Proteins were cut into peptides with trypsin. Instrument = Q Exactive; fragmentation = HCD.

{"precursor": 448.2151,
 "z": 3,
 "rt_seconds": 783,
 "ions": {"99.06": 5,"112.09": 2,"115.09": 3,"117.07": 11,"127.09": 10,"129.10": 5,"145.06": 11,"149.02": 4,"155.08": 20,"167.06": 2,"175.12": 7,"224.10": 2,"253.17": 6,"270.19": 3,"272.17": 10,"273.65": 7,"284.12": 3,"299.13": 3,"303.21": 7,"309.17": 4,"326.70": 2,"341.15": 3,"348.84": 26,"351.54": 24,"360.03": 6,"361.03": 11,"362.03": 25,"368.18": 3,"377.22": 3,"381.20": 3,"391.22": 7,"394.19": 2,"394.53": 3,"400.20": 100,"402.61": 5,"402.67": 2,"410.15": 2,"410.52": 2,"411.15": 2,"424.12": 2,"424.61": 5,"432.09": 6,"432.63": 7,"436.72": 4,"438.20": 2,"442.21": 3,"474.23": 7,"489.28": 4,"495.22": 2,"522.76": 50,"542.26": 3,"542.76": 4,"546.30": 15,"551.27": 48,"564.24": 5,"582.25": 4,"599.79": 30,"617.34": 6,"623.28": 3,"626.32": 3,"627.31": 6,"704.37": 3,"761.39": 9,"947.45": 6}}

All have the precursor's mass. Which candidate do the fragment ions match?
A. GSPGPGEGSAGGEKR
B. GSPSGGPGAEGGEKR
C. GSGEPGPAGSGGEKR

Option A, GSPGPGEGSAGGEKR. For the b and y ions, the match counts are 18 for A, 8 for B and 10 for C.

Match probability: 99%
Fragment assignments:
* 112.09 = imm R-NH3
* 117.07 = a2+
* 127.09 = int PG-CO
* 145.06 = b2+
* 155.08 = int PG
* 175.12 = y1+
* 224.10 = b3-H2O+
* 273.65 = y5++
* 284.12 = int PGE
* 299.13 = b4+
* 303.21 = y2+
* 309.17 = y6++
* 341.15 = int GPGE
* 381.20 = y8++
* 400.20 = y13+++
* 436.72 = y9-H2O++
* 438.20 = int PGPGE
* 442.21 = p-H2O+++
* 474.23 = y10++
* 489.28 = y4+
* 495.22 = int PGPGEG
* 522.76 = y11++
* 542.26 = y12-H2O++
* 542.76 = y12-H2O++ 13C
* 546.30 = y5+
* 551.27 = y12++
* 564.24 = b7-H2O+
* 582.25 = b7+
* 599.79 = y13++
* 617.34 = y6+
* 704.37 = y7+
* 761.39 = y8+
* 947.45 = y10+